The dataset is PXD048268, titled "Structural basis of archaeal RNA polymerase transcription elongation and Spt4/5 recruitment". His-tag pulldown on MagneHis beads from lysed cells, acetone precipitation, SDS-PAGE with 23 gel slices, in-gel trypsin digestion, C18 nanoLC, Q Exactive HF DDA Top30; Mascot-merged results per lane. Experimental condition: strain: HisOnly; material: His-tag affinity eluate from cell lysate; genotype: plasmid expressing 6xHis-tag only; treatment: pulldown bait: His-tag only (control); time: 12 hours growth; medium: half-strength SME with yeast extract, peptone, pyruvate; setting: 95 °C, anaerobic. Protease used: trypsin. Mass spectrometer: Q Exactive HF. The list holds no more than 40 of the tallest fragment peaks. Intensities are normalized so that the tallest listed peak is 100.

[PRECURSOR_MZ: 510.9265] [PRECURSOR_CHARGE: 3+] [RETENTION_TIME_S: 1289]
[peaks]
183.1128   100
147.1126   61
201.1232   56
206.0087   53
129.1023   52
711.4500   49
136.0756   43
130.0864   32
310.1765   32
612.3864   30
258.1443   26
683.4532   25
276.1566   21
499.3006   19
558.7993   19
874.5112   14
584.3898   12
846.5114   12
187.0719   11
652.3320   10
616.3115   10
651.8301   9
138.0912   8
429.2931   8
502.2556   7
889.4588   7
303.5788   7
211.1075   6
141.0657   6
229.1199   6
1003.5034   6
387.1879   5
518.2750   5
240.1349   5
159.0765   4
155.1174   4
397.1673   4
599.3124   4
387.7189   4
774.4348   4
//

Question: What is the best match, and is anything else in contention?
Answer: EVADLNDKQLEEK (99%)

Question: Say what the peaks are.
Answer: [(129.1023, "y1-H2O"), (130.0864, "y1-NH3"), (147.1126, "y1"), (201.1232, "a2"), (211.1075, "b2-H2O"), (229.1199, "b2"), (258.1443, "y2-H2O"), (276.1566, "y2"), (387.1879, "y3-H2O"), (387.7189, "y6²⁺"), (397.1673, "b4-H2O"), (502.2556, "y8²⁺"), (518.2750, "y4"), (558.7993, "y9²⁺"), (616.3115, "y10²⁺"), (651.8301, "y11²⁺"), (652.3320, "y11²⁺ iso1"), (774.4348, "y6"), (889.4588, "y7"), (1003.5034, "y8")]